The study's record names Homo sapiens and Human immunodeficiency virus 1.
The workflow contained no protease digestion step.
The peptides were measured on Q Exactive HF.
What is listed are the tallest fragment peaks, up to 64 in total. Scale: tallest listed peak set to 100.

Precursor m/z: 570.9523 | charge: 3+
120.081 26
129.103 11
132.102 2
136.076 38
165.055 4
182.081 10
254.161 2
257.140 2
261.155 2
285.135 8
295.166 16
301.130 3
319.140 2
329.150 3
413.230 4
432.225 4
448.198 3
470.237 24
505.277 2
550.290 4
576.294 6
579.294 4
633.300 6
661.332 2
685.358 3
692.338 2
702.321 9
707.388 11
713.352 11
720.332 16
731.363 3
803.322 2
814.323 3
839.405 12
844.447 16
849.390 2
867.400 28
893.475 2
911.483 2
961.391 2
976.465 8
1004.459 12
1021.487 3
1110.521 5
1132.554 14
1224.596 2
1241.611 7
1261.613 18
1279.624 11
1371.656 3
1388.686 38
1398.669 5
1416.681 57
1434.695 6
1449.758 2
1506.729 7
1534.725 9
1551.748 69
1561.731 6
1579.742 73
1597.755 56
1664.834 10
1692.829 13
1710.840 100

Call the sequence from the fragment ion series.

For the precursor at m/z 570.9523 in charge state 3+, the neutral mass is 1709.835 Da.

From the C-terminus, the y series, with water plus one proton (19.018) as its origin:
y1 132.102: +113.084 = L/I
y2 295.166: +163.064 = Y
y3 432.225: +137.059 = H
y4 579.294: +147.069 = F
y5 707.388: +128.094 = K
y6 844.447: +137.059 = H
y 1241.611: +397.164 = a gap, left open
Last y -> MH+ (whole peptide): 469.23 = a gap, left open

Reading the b ions from the N-terminus, with a proton (1.007) as the start:
b2 254.161: +253.154 = a gap (could be P + R, in either order)
b4 470.237: +216.076 = a gap (could be C + L/I, or D + T, or E + S, in either order)
b5 633.300: +163.063 = Y
b6 720.332: +87.032 = S
b7 867.400: +147.068 = F
b8 1004.459: +137.059 = H
b9 1132.554: +128.095 = K
b10 1279.624: +147.070 = F
b11 1416.681: +137.057 = H
b12 1579.742: +163.061 = Y
What remains between the final b ion and the whole peptide (MH+, less water)? 113.09 = L/I

Combined: [253.154][216.076]YSFHKFHYL. These steps give only the mass of each gap. Mass does not tell L from I, so L stands for either.

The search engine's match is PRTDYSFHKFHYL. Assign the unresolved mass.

PR weighs 253.154, for the gap of 253.154.
TD weighs 216.075, for the gap of 216.076.
The whole peptide comes to 1709.831 Da, against 1709.835 measured.

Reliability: very high
Fragment matches:
120.081 Imm-F
132.102 y1
136.076 Imm-Y
254.161 b2
257.140 FH-CO internal
285.135 FH internal
295.166 y2
301.130 HY internal
413.230 FHK internal
432.225 y3
448.198 FHY internal
470.237 b4
550.290 HKFH internal
576.294 KFHY internal
579.294 y4
633.300 b5
692.338 a6
702.321 b6-H2O
707.388 y5
720.332 b6
839.405 a7
844.447 y6
849.390 b7-H2O
867.400 b7
976.465 a8
1004.459 b8
1132.554 b9
1224.596 y9-NH3
1241.611 y9
1261.613 b10-H2O
1279.624 b10
1388.686 a11
1398.669 b11-H2O
1416.681 b11
1551.748 a12
1561.731 b12-H2O
1579.742 b12
1710.840 p